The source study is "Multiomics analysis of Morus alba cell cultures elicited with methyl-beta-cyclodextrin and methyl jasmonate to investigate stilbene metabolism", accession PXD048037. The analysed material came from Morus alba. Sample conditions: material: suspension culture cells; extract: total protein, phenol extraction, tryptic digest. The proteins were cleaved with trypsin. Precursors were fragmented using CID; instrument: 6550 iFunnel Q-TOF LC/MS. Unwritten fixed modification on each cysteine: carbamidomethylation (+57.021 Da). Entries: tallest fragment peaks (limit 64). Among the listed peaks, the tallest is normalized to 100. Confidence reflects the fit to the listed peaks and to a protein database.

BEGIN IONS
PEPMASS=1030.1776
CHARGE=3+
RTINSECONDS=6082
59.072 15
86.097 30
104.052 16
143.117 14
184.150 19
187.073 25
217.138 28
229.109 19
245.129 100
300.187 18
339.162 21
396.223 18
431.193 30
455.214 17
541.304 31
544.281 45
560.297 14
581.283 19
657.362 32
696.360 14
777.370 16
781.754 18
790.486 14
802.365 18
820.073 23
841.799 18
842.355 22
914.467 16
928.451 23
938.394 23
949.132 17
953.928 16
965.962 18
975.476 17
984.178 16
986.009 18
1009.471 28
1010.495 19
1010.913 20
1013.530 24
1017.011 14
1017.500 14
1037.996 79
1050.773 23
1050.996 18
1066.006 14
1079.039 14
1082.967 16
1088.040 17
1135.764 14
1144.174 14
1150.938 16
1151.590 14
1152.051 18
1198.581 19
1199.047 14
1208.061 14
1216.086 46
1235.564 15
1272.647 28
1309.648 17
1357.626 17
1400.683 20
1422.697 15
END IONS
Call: not identified